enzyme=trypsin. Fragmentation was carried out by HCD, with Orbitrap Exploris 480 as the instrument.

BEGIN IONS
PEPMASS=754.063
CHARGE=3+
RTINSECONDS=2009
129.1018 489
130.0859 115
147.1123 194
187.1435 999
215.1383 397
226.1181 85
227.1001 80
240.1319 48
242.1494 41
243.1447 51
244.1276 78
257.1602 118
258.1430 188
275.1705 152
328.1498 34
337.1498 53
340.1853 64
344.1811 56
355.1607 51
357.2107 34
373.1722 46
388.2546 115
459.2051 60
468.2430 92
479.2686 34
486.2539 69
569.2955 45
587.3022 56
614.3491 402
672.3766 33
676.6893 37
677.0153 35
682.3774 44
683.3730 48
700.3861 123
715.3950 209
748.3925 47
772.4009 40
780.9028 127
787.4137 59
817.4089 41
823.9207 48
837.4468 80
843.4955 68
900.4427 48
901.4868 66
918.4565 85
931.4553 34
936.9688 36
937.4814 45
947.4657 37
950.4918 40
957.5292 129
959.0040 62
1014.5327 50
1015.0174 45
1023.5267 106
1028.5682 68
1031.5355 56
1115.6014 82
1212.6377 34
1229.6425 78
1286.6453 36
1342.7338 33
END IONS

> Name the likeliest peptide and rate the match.
TLEDKISMLNSANKTPEIQK (prob. 99%)

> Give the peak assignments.
a(2): 187.14
y(1)-H2O: 129.10
y(5): 614.35
b(2): 215.14
y(6): 715.40
y(1): 147.11
y(2)-NH3: 258.14
y(2): 275.17
y(8): 957.53
y(14) 2+: 780.90
b(6): 700.39
y(2)-H2O: 257.16
y(3): 388.25
y(1)-NH3: 130.09
y(18) 2+: 1023.53
internal-PEIQ: 468.24
b(8): 918.46
y(10): 1115.60
internal-PE: 227.10
y(15) 2+: 837.45
internal-DK: 244.13
y(11): 1229.64
internal-LEDK: 486.25
y(7): 843.50
y(9): 1028.57
y(16) 2+: 901.49
internal-PEI: 340.19
y(17) 2+: 959.00
b(4): 459.21
b(7): 787.41
b(9): 1031.54
b(3): 344.18
b(5): 587.30
internal-NK: 243.14
internal-EDK-H2O: 355.16
b(15) 2+: 823.92
b(8)-H2O: 900.44
precursor-NH3 3+: 748.39
internal-EDK: 373.17
y(18)-NH3 2+: 1015.02
b(5)-H2O: 569.30
b(6)-H2O: 682.38
internal-IQ: 242.15
y(17)-NH3 2+: 950.49
b(17) 2+: 936.97
y(8) 2+: 479.27
internal-TPE: 328.15
internal-DKI: 357.21
y(12): 1342.73

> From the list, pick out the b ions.
b2, b3, b4, b5, b6, b7, b8, b9, b15 and b17.